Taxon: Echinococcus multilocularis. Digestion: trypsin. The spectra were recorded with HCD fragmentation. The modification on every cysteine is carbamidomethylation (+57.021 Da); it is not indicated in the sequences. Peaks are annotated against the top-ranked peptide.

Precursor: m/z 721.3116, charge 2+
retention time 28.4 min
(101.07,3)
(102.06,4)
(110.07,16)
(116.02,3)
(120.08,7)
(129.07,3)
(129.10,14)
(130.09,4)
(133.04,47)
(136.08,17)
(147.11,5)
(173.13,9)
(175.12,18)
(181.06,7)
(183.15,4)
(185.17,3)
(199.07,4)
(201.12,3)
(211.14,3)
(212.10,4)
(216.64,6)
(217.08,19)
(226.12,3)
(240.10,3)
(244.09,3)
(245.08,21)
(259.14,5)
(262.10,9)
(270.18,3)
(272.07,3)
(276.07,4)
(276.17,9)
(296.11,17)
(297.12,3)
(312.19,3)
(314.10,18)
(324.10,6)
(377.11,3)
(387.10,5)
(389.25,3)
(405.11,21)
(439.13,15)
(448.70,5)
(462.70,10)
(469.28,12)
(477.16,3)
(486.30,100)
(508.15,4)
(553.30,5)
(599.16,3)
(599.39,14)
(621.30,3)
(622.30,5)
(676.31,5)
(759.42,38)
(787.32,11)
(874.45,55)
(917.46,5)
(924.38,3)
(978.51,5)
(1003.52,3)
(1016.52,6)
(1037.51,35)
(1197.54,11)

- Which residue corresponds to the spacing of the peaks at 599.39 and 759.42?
  gap=160.03; residue=cysteine (C) with carbamidomethylation; residue mass=160.03

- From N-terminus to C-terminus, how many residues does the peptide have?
  It has 11 residues.

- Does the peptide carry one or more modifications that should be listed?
  No, nothing to report.

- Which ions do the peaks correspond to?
  y1 +R 175.12
y2 +T 276.17
y3 +I 389.25
y4 +P 486.30
y5 +I 599.39
y6 +C 759.42
y7 +D 874.45
y8 +Y 1037.51
y9 +C 1197.54
b2 +DE 245.08
b3 +C 405.11
y2-NH3 259.14
y4-NH3 469.28
b3-H2O 387.10
a2 217.08
a3 377.11
internal IP-CO 183.15
internal IP 211.14
internal DC 276.07
internal CY-CO 296.11
internal PIT 312.19
internal CY 324.10
internal CYD 439.13
internal CYDC 599.16
imm(E) 102.06
imm(C(cam)) 133.04
imm(Y) 136.08

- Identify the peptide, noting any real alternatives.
  #1 DECYDCIPITR 0.99

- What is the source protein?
  Coronin (EmuJ_001056750, A0A068YDK1), residues 20 to 30.

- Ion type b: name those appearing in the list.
  b2 and b3.

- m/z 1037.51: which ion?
  The ion y8 accounts for m/z 1037.51: the last 8 residues (YDCIPITR), charge 1+.